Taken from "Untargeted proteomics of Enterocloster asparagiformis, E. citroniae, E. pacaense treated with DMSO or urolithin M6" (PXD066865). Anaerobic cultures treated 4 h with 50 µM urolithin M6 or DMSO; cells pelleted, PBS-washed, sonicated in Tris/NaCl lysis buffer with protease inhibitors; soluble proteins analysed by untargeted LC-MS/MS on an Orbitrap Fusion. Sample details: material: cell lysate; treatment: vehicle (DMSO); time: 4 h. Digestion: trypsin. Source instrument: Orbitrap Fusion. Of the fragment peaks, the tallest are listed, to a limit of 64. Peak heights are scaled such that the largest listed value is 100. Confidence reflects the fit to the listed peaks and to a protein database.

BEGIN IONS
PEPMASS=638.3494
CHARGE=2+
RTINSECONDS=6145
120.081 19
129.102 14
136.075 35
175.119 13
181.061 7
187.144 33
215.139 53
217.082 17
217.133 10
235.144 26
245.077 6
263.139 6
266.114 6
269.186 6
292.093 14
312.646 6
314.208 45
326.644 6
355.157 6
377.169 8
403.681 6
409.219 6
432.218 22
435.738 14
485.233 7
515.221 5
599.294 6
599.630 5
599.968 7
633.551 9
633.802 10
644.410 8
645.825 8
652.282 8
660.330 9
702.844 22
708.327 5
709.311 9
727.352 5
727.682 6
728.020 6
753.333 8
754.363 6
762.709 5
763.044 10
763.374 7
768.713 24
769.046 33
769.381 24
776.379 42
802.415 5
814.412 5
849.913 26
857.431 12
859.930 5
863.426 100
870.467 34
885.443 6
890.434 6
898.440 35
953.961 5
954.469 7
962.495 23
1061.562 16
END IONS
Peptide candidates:
  TLVVPEIDAYR: confident
Mods: none; Formula: C58H94N14O18; Calculated monoisotopic mass: 1274.6871 Da; Precursor error: -2.2 ppm; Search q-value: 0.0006; Protein's organism: Enterocloster citroniae; Measured neutral mass: 1274.684 Da
Fragment annotation:
imm Y	136.075
y1	175.119
a2	187.144
b2	215.139
b3	314.208
y3	409.219
y7^2	432.218
y7	863.426
y8	962.495
y9	1061.562